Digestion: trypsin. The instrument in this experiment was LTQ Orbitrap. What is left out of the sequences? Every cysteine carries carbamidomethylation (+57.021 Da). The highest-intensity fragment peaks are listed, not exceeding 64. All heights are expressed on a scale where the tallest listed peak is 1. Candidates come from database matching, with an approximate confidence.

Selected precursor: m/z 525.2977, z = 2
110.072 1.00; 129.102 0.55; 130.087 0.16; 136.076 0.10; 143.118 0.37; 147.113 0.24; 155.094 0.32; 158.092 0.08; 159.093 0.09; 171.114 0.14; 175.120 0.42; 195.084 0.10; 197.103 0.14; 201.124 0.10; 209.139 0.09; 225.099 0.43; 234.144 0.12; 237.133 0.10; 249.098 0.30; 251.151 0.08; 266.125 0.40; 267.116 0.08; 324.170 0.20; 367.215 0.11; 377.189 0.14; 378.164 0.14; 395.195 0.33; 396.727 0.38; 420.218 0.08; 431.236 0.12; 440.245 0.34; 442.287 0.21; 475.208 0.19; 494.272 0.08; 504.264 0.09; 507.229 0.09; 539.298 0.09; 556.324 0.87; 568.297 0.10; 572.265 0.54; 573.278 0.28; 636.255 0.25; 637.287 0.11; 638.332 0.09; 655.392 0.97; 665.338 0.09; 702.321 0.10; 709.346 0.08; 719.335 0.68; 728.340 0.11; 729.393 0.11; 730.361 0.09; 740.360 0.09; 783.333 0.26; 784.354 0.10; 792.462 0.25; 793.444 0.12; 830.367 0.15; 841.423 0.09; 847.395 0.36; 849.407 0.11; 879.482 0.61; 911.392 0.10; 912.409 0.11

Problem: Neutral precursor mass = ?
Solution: The calculation (m/z − 1.00728) × 2 returns 1048.581 Da.

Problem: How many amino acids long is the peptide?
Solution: Its length is 10 residues.

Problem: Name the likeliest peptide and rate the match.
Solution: AVSHVNGPLR
Probability: 99%

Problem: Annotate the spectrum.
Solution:
ion	m/z
imm(H)	110.072
a2	143.118
y1-17	158.092
b2	171.114
y1	175.120
int SH-28	197.103
int HV-28	209.139
int SH	225.099
int HV	237.133
b7-18(2+)	324.170
b4-18	377.189
y7(2+)	396.727
y8-18(2+)	431.236
y8(2+)	440.245
b5	494.272
y5-17	539.298
y5	556.324
y6	655.392
b7	665.338
y7	792.462
y8	879.482

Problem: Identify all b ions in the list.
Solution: b2, b5 and b7.